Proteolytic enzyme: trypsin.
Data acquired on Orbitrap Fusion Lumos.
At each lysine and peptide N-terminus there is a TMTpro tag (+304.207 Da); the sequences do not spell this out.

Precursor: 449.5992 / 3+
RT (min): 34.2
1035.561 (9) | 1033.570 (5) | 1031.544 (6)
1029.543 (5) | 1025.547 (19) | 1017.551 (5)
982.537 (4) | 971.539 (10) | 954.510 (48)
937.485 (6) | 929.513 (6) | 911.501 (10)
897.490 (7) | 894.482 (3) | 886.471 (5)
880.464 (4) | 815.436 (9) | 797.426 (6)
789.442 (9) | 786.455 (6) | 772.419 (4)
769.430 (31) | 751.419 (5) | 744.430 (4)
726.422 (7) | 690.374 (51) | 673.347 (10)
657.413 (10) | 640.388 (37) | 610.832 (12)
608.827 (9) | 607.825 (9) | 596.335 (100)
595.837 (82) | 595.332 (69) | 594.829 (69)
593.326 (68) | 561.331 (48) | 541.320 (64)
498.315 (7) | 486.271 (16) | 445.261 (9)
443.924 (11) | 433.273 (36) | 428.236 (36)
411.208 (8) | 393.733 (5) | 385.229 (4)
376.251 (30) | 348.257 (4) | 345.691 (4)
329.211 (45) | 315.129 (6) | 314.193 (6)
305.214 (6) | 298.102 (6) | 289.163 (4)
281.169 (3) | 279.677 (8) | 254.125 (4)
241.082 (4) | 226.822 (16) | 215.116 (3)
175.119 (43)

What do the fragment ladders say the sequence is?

The precursor's neutral mass is 1345.776 Da, given m/z 449.5992 and charge 3+.

The y ions, taken from the C-terminus, build up from water plus a proton (19.018):
y1 175.119: +156.101 = R
y3 445.261: +270.142 = a gap consistent with N + R
y5 657.413: +212.152 = a gap consistent with L/I + V
y6 786.455: +129.042 = E
y8 971.539: +185.084 = a gap consistent with A + N, or G + Q
MH+ exceeds the last y ion by 375.24, corresponding to A with the terminal +304.21

b ions: N-terminus first, starting mass one proton (1.007):
b1 376.251: +375.244 = A with the terminal +304.21
b2 433.273: +57.022 = G
b3 561.331: +128.058 = Q
b4 690.374: +129.043 = E
b5 789.442: +99.068 = V

The complement of y 445.261 lies 113.09 from b 789.442: L/I

Sequence with mass gaps: AGQEVL[270.142]R. Leu and Ile weigh the same, so both are written L.

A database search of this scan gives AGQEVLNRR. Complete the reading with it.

The gap of 270.142 is NR, calculated 270.144.
Its calculated mass is 1345.775 Da, and the precursor gives 1345.776.

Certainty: confident
Assigned peaks: y1+ at 175.119 | y3+ at 445.261 | y4++ at 279.677 | y5+ at 657.413 | y5++ at 329.211 | y6+ at 786.455 | y6++ at 393.733 | y8+ at 971.539 | y8++ at 486.271 | b1+ at 376.251 | b2+ at 433.273 | b3+ at 561.331 | b4+ at 690.374 | b5+ at 789.442 | y2-NH3+ at 314.193 | y3-NH3+ at 428.236 | y4-NH3+ at 541.320 | y5-NH3+ at 640.388 | y6-NH3+ at 769.430 | y7-NH3+ at 897.490 | y8-NH3+ at 954.510 | b4-NH3+ at 673.347 | b5-NH3+ at 772.419 | a1+ at 348.257 | precursor-NH3+++ at 443.924 | internal GQE at 315.129 | cleaved tag at 305.214